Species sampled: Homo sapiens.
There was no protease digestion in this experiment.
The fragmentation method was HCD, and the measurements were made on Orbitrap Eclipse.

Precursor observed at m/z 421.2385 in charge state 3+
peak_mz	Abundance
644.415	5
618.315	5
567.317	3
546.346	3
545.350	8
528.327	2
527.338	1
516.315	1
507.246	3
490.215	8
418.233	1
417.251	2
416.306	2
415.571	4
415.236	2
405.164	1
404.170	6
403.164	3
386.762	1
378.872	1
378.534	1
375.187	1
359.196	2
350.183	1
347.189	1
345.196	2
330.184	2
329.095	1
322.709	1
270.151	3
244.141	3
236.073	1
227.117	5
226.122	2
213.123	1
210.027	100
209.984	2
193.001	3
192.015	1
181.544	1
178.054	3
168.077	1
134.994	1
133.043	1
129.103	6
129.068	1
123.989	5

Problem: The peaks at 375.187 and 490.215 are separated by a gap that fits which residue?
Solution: The residue matching the gap of 115.028 is aspartate (D), residue mass 115.027.

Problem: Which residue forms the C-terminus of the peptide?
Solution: The residue is lysine (K).

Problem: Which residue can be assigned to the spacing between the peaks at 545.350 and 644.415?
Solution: The residue mass of valine (V) is 99.068, which matches the gap of 99.065.

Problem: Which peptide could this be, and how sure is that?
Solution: SRMDKVERLK, firm, 99%

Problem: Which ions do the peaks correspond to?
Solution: y1-H2O 129.103 | b2-NH3 227.117 | b2 244.141 | y5++ 322.709 | a3 347.189 | b6-H2O++ 350.183 | b6++ 359.196 | b3 375.187 | y6++ 386.762 | parent-H2O+++ 415.236 | parent-NH3+++ 415.571 | y3 416.306 | b4 490.215 | y4-H2O 527.338 | y4-NH3 528.327 | y4 545.350 | b5 618.315 | y5 644.415

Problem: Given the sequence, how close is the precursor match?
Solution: Theoretical m/z = 421.2397, thus error = -2.8 ppm.

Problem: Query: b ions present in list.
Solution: b2, b3, b4, b5 and b6.